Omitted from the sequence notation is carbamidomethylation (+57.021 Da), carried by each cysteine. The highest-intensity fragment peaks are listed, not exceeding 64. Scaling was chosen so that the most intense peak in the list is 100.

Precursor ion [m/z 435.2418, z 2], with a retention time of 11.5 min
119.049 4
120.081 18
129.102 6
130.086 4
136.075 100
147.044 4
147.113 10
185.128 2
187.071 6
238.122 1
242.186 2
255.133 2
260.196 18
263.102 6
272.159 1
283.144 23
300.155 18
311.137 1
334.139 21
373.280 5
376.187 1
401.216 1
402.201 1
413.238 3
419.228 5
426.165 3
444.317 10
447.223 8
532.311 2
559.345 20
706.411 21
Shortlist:
- YFDALLK, probability 0.99
Modified residues: none | Chemical formula: C43H64N8O11 | Monoisotopic mass: 868.4695 Da | Bonds covered: 6 of 6 | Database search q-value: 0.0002 | Measured neutral mass: 868.469 Da | Order taken from the database: none
Interpreted peaks: {"136.075": "imm. Y", "283.144": "a2+", "706.411": "y6+", "334.139": "int FDA", "559.345": "y5+", "300.155": "int DAL", "120.081": "imm. F", "260.196": "y2+", "147.113": "y1+", "444.317": "y4+", "447.223": "int FDAL", "187.071": "int DA", "263.102": "int FD", "129.102": "y1-H2O+", "373.280": "y3+", "130.086": "y1-NH3+", "426.165": "b3+", "413.238": "int DALL", "242.186": "y2-H2O+", "185.128": "int AL", "311.137": "b2+"}

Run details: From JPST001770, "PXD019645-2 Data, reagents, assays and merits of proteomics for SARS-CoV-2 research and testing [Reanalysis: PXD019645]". The proteins underwent trypsin digestion. Instrument = Orbitrap Fusion Lumos.